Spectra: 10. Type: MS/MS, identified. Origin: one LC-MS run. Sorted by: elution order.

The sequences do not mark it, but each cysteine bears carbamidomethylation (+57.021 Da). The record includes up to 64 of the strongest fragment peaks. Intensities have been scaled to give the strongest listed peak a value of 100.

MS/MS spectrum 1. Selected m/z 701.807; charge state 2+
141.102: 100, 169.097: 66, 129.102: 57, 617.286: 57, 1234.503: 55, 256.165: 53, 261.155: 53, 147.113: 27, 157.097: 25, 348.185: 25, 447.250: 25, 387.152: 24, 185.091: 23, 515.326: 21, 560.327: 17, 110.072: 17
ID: APSSDAQESGPDNK
How sure: 90%
Other candidates: none close
Chemical formula: C55H87N17O26
Theoretical neutral mass: 1401.6008 Da
Backbone bonds with an ion: 4 of 13
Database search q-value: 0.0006
Fragment assignments:
* 141.102 = a(2)+
* 169.097 = b(2)+
* 129.102 = y(1)-H2O+
* 617.286 = y(6)+
* 261.155 = y(2)+
* 147.113 = y(1)+
* 157.097 = internal PS-CO
* 387.152 = internal PSSD
* 185.091 = internal PS

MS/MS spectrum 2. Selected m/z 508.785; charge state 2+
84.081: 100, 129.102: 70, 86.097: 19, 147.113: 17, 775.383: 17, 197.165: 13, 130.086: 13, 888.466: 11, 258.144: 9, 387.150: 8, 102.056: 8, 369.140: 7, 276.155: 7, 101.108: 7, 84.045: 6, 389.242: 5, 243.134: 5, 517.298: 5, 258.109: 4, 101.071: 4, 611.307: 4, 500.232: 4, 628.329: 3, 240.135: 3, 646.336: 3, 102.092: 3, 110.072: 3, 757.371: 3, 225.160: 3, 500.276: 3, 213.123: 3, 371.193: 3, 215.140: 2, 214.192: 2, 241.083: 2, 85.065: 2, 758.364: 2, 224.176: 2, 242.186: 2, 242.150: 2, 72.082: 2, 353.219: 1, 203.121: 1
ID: KIEEQLEK
How sure: 90%
Other candidates: KLEEQLEK (10%)
Chemical formula: C44H77N11O16
Theoretical neutral mass: 1015.5550 Da
Backbone bonds with an ion: 7 of 7
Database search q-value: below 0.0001
Fragment assignments for the leading candidate:
* 84.081 = immonium K-NH3
* 129.102 = y(1)-H2O+
* 86.097 = immonium L/I
* 147.113 = y(1)+
* 775.383 = y(6)+
* 130.086 = y(1)-NH3+
* 888.466 = y(7)+
* 258.144 = y(2)-H2O+
* 387.150 = internal EEQ
* 102.056 = immonium E
* 369.140 = internal EEQ-H2O
* 276.155 = y(2)+
* 101.108 = a(1)+
* 84.045 = immonium E-H2O
* 389.242 = y(3)+
* 517.298 = y(4)+
* 101.071 = immonium Q
* 611.307 = b(5)-NH3+
* 500.232 = internal IEEQ
* 628.329 = b(5)+
* 646.336 = y(5)+
* 757.371 = y(6)-H2O+
* 225.160 = b(2)-NH3+
* 500.276 = b(4)+
* 371.193 = internal EQL
* 214.192 = a(2)+
* 224.176 = b(2)-H2O+
* 242.186 = b(2)+
* 353.219 = b(3)-H2O+

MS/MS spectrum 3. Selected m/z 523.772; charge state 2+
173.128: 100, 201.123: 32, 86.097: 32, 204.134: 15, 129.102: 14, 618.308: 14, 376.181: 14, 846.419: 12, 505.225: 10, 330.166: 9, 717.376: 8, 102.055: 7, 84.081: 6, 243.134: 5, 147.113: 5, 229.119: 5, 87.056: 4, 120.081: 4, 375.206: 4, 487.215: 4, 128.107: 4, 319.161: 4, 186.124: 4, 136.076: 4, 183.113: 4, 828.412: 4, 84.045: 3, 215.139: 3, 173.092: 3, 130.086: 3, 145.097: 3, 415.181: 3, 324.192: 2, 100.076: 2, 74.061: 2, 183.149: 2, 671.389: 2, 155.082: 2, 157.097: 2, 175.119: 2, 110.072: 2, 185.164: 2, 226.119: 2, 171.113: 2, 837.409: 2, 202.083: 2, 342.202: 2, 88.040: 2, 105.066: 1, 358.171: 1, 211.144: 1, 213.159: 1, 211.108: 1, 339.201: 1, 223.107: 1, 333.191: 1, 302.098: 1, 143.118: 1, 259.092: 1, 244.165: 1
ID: SIEVLEGDGK
How sure: 99%
Other candidates: none close
Chemical formula: C44H75N11O18
Theoretical neutral mass: 1045.5292 Da
Backbone bonds with an ion: 8 of 9
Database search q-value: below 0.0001
Fragment assignments:
* 173.128 = a(2)+
* 201.123 = b(2)+
* 86.097 = immonium L/I
* 204.134 = y(2)+
* 129.102 = y(1)-H2O+
* 618.308 = y(6)+
* 376.181 = y(4)+
* 846.419 = y(8)+
* 505.225 = y(5)+
* 330.166 = b(3)+
* 717.376 = y(7)+
* 102.055 = immonium E
* 84.081 = immonium K-NH3
* 243.134 = internal IE
* 147.113 = y(1)+
* 229.119 = internal EV
* 487.215 = y(5)-H2O+
* 319.161 = y(3)+
* 186.124 = y(2)-H2O+
* 183.113 = b(2)-H2O+
* 828.412 = y(8)-H2O+
* 84.045 = immonium E-H2O
* 215.139 = internal IE-CO
* 130.086 = y(1)-NH3+
* 415.181 = internal LEGD
* 324.192 = internal IEV-H2O
* 185.164 = internal VL-CO
* 342.202 = internal IEV
* 88.040 = immonium D
* 358.171 = y(4)-H2O+
* 213.159 = internal VL
* 211.108 = internal EV-H2O
* 302.098 = internal EGD

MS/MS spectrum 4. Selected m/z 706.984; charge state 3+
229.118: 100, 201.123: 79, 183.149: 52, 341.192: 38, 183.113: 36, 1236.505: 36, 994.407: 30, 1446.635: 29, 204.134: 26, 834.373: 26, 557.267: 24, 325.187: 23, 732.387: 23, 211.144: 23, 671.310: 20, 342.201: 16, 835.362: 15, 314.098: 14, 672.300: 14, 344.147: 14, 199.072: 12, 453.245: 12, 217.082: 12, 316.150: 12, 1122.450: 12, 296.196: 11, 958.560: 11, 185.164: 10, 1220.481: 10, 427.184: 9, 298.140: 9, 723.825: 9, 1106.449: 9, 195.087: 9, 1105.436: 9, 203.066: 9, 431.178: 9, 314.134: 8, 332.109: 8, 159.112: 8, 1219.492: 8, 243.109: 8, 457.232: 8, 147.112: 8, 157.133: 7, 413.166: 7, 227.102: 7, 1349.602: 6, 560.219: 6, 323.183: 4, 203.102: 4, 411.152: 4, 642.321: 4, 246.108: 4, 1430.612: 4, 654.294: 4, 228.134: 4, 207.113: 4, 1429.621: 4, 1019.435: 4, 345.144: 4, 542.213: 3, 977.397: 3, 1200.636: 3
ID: LDLDSEPINQCYNSEHGK
How sure: 99%
Other candidates: none close
Chemical formula: C88H135N25O34S
Theoretical neutral mass: 2117.9324 Da
Backbone bonds with an ion: 12 of 17
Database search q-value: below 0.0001
Fragment assignments:
* 229.118 = b(2)+
* 201.123 = a(2)+
* 183.149 = internal PI-CO
* 341.192 = y(3)+
* 1236.505 = y(10)+
* 994.407 = y(8)+
* 1446.635 = y(12)+
* 204.134 = y(2)+
* 834.373 = y(7)+
* 557.267 = y(5)+
* 325.187 = internal PIN
* 211.144 = internal PI
* 671.310 = y(6)+
* 342.201 = b(3)+
* 314.098 = internal DSE-H2O
* 344.147 = internal DLD
* 199.072 = internal SE-H2O
* 453.245 = internal PINQ
* 217.082 = internal SE
* 316.150 = internal LDS
* 298.140 = internal LDS-H2O
* 723.825 = y(12)++
* 1106.449 = y(9)-NH3+ 13C
* 195.087 = internal HG
* 1105.436 = y(9)-NH3+
* 203.066 = internal DS
* 431.178 = internal DLDS
* 314.134 = internal SEP
* 332.109 = internal DSE
* 243.109 = internal NQ
* 457.232 = b(4)+
* 147.112 = y(1)+
* 227.102 = internal EP
* 323.183 = y(3)-H2O+
* 1430.612 = b(12)-H2O+
* 228.134 = internal IN
* 1429.621 = y(12)-NH3+

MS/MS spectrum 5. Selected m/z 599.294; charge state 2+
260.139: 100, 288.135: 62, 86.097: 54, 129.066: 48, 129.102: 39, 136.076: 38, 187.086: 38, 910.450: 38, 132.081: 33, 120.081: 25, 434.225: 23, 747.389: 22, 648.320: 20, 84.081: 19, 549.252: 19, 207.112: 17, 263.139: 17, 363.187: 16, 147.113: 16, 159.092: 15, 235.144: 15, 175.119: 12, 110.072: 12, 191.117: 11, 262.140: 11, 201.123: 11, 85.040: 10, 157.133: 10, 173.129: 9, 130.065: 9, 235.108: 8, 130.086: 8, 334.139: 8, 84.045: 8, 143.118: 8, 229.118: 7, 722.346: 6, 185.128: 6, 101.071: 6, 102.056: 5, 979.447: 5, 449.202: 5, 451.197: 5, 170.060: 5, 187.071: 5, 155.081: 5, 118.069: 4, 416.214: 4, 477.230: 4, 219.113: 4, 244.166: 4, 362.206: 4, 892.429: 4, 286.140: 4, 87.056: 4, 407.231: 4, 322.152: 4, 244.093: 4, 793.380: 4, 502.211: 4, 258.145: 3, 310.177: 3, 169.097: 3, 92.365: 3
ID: TWYVVDATDK
How sure: 99%
Other candidates: none close
Chemical formula: C55H80N12O18
Theoretical neutral mass: 1196.5714 Da
Backbone bonds with an ion: 8 of 9
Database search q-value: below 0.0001
Fragment assignments:
* 260.139 = a(2)+
* 288.135 = b(2)+
* 129.102 = y(1)-H2O+
* 136.076 = immonium Y
* 910.450 = y(8)+
* 434.225 = y(4)+
* 747.389 = y(7)+
* 648.320 = y(6)+
* 84.081 = immonium K-NH3
* 549.252 = y(5)+
* 263.139 = internal YV
* 363.187 = y(3)+
* 147.113 = y(1)+
* 159.092 = immonium W
* 235.144 = internal YV-CO
* 262.140 = y(2)+
* 130.086 = y(1)-NH3+
* 451.197 = b(3)+
* 187.071 = internal DA
* 416.214 = y(4)-H2O+
* 362.206 = internal YVV
* 286.140 = internal VDA

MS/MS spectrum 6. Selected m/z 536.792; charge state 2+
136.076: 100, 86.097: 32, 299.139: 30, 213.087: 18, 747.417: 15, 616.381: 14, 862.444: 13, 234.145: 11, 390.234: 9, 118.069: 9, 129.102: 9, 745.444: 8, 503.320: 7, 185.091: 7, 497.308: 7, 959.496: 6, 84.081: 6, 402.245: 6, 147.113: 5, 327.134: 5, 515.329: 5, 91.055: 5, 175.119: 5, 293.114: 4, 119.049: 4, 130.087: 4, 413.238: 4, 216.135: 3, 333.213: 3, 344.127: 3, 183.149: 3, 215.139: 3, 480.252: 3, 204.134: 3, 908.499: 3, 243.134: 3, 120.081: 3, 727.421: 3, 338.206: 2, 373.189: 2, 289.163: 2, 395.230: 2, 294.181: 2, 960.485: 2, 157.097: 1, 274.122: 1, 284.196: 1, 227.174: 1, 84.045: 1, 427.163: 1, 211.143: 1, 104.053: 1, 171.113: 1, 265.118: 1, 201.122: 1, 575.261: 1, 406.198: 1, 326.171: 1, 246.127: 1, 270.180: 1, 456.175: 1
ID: IPDMTIINR
How sure: 99%
Other candidates: none close
Chemical formula: C46H81N13O14S
Theoretical neutral mass: 1071.5747 Da
Backbone bonds with an ion: 8 of 8
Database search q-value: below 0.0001
Fragment assignments:
* 86.097 = immonium L/I
* 747.417 = y(6)+
* 616.381 = y(5)+
* 862.444 = y(7)+
* 959.496 = y(8)+
* 402.245 = y(3)+
* 515.329 = y(4)+
* 175.119 = y(1)+
* 344.127 = internal PDM
* 183.149 = a(2)+
* 480.252 = y(8)++
* 289.163 = y(2)+
* 211.143 = b(2)+
* 104.053 = immonium M
* 326.171 = b(3)+

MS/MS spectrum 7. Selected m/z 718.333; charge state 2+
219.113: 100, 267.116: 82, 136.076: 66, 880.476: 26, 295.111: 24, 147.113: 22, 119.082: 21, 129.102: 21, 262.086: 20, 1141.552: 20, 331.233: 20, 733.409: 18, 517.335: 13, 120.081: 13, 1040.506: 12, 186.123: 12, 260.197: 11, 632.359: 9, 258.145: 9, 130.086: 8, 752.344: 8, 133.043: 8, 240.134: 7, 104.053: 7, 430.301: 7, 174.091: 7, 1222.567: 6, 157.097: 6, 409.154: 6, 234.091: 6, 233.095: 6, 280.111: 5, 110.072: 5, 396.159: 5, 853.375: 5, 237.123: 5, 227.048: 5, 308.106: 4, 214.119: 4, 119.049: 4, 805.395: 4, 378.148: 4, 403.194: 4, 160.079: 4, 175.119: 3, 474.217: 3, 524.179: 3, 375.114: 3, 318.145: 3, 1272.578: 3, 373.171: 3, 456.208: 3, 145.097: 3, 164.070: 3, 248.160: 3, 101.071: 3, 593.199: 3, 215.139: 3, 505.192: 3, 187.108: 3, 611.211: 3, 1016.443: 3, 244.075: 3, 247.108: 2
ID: YMTCFTDSVALK
How sure: 99%
Other candidates: none close
Chemical formula: C63H98N14O20S2
Theoretical neutral mass: 1434.6523 Da
Backbone bonds with an ion: 10 of 11
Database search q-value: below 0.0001
Fragment assignments:
* 267.116 = a(2)+
* 136.076 = immonium Y
* 880.476 = y(8)+
* 295.111 = b(2)+
* 147.113 = y(1)+
* 129.102 = y(1)-H2O+
* 262.086 = internal TC
* 1141.552 = y(10)+
* 331.233 = y(3)+
* 733.409 = y(7)+
* 517.335 = y(5)+
* 120.081 = immonium F
* 1040.506 = y(9)+
* 260.197 = y(2)+
* 632.359 = y(6)+
* 258.145 = internal SVA
* 130.086 = y(1)-NH3+
* 133.043 = immonium C(cam)
* 240.134 = internal SVA-H2O
* 104.053 = immonium M
* 430.301 = y(4)+
* 409.154 = internal TCF
* 234.091 = internal TC-CO
* 233.095 = internal MT
* 280.111 = internal CF-CO
* 396.159 = b(3)+
* 308.106 = internal CF
* 378.148 = b(3)-H2O+
* 524.179 = internal CFTD
* 373.171 = internal DSVA
* 187.108 = internal SV
* 244.075 = internal TC-H2O

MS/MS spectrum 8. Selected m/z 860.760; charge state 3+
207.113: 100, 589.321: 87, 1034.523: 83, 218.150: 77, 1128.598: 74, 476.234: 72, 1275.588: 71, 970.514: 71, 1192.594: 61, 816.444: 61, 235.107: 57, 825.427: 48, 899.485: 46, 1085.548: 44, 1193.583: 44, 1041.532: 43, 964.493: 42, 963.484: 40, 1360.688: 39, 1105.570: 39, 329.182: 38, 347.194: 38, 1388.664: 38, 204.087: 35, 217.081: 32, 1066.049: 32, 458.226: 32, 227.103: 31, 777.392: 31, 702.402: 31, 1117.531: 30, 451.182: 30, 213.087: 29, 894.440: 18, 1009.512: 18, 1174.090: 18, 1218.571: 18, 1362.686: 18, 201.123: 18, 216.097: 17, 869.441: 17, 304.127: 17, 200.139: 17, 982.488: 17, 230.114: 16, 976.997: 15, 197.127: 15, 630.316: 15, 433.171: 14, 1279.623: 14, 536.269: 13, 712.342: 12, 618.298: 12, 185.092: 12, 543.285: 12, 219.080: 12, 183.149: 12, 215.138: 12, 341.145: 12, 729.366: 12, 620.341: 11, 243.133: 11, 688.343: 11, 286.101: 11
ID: FSSEIGRPENTGLSAAM(ox)NLLEEAK
How sure: 99%
Other candidates: none close
Chemical formula: C109H178N30O40S
Theoretical neutral mass: 2579.2537 Da
Backbone bonds with an ion: 16 of 23
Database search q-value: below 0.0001
Fragment assignments:
* 207.113 = a(2)+
* 589.321 = y(5)+
* 1034.523 = y(9)+
* 218.150 = y(2)+
* 476.234 = y(4)+
* 1275.588 = b(12)+
* 970.514 = y(9)-CH4SO+
* 1192.594 = y(11)+
* 816.444 = y(7)+
* 235.107 = b(2)+
* 899.485 = y(8)-CH4SO+
* 964.493 = y(8)+ 13C
* 963.484 = y(8)+
* 1360.688 = a(13)+
* 1105.570 = y(10)+
* 329.182 = y(3)-H2O+
* 347.194 = y(3)+
* 1388.664 = b(13)+
* 217.081 = internal SE
* 458.226 = y(4)-H2O+
* 227.103 = internal PE
* 777.392 = b(7)+
* 702.402 = y(6)+
* 1117.531 = b(10)+
* 451.182 = b(4)+
* 1218.571 = b(11)+
* 1362.686 = y(13)+
* 201.123 = y(2)-NH3+
* 216.097 = internal NT
* 304.127 = b(3)-H2O+
* 200.139 = y(2)-H2O+
* 230.114 = internal SAA
* 433.171 = b(4)-H2O+
* 219.080 = internal AM(ox)
* 215.138 = internal EI-CO
* 341.145 = internal PEN
* 729.366 = b(14)-H2O++
* 243.133 = internal EI

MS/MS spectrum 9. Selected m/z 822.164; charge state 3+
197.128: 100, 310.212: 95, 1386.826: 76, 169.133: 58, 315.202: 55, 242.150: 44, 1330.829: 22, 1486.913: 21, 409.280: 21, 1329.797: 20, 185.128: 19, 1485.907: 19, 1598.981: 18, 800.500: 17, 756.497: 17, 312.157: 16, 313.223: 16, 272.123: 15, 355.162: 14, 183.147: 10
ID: ALGVDTIPVLVGPVTYLLLSKPAK
How sure: 90%
Other candidates: none close
Chemical formula: C117H198N26O31
Theoretical neutral mass: 2463.4716 Da
Backbone bonds with an ion: 8 of 23
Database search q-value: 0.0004
Fragment assignments:
* 310.212 = internal IPV
* 1386.826 = y(13)+
* 315.202 = y(3)+
* 242.150 = b(3)+
* 1486.913 = y(14)+ 13C
* 409.280 = internal PVLV
* 1329.797 = y(12)+
* 185.128 = b(2)+
* 1485.907 = y(14)+
* 1598.981 = y(15)+
* 756.497 = y(7)+
* 272.123 = internal GVD

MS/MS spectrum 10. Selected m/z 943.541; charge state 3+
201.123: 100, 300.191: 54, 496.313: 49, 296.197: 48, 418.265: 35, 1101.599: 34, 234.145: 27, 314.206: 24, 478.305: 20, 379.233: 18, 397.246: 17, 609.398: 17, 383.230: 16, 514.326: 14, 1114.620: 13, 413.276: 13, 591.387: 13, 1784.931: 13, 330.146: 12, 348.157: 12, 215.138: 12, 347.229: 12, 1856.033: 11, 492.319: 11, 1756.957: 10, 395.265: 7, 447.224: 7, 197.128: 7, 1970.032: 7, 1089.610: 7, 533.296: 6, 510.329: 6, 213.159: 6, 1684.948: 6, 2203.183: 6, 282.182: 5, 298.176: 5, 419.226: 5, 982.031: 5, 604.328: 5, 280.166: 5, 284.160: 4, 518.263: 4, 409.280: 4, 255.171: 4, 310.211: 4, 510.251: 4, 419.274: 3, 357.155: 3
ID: TVVLTIPSYVASTLLRPLSAAAADALSK
How sure: 90%
Other candidates: none close
Chemical formula: C128H218N32O39
Theoretical neutral mass: 2827.6059 Da
Backbone bonds with an ion: 12 of 27
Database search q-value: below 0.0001
Fragment assignments:
* 201.123 = b(2)+
* 300.191 = b(3)+
* 496.313 = b(5)-H2O+
* 296.197 = internal VLT-H2O
* 418.265 = y(4)+
* 1101.599 = y(22)++
* 234.145 = y(2)+
* 314.206 = internal VLT
* 609.398 = b(6)-H2O+
* 514.326 = b(5)+
* 1114.620 = y(12)+
* 413.276 = b(4)+
* 330.146 = internal PSY-H2O
* 348.157 = internal PSY
* 215.138 = internal LT
* 347.229 = y(3)+
* 395.265 = b(4)-H2O+
* 447.224 = internal PSYV
* 197.128 = internal LT-H2O
* 533.296 = y(5)+
* 213.159 = internal VL
* 1684.948 = y(17)+
* 282.182 = b(3)-H2O+
* 298.176 = internal IPS
* 604.328 = y(6)+
* 280.166 = internal IPS-H2O
* 518.263 = internal PSYVA

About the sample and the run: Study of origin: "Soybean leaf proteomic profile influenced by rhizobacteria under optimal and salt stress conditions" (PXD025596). This one is from Glycine max. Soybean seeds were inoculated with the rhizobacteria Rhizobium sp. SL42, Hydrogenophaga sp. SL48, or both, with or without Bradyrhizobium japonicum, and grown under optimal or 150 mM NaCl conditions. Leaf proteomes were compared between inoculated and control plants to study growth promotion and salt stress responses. Digestion: trypsin. Measurements were performed with Q Exactive HF as the instrument.